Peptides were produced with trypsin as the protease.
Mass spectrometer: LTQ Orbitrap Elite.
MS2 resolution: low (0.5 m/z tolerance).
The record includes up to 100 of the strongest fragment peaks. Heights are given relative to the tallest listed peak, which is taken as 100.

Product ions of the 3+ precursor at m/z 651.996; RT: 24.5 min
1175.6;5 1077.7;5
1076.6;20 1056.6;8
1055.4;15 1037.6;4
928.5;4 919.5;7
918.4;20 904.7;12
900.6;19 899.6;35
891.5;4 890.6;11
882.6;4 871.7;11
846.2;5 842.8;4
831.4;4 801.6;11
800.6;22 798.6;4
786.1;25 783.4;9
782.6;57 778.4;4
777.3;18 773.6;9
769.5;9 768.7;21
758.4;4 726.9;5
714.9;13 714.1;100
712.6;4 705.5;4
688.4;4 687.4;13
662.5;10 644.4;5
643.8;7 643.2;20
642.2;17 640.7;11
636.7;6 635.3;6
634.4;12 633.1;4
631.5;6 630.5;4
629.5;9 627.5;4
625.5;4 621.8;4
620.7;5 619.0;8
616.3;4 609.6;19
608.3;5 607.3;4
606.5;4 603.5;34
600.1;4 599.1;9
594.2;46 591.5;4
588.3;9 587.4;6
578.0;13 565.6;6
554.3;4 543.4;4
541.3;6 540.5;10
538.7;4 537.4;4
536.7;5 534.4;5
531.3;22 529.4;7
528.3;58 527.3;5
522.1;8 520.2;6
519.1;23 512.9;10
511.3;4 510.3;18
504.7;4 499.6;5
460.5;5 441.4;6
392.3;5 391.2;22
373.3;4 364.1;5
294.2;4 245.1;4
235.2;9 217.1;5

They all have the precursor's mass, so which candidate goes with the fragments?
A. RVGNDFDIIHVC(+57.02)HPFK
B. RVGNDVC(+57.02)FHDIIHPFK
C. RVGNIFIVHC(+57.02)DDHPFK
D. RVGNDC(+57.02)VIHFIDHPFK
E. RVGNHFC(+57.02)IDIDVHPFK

Answer: C
Matched fragment ions of the b and y series: 11 for A, 9 for B, 18 for C, 10 for D and 10 for E.

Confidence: secure
What each peak is: 294.2 y2 +FK, 391.2 y3 +P, 528.3 y4 +H, 758.4 y6 +DD, 918.4 y7 +C(+57.02), 1055.4 y8 +H, 578.0 y9++ +V, 634.4 y10++ +I, 540.5 b5, 687.4 b6 +F, 800.6 b7 +I, 519.1 b9++ +VH, 599.1 b10++ +C(+57.02), 714.1 b12++ +DD, 782.6 b13++ +H, 904.7 b15++ +PF, 603.5 b15+++, 373.3 y3-H2O, 890.6 y15-H2O++, 773.6 b13-H2O++, 899.6 b8 or y15++, 392.3 y3 M+1, 529.4 y4 M+1, 688.4 b6 M+1, 801.6 b7 M+1, 919.5 y7 M+1, 1056.6 y8 M+1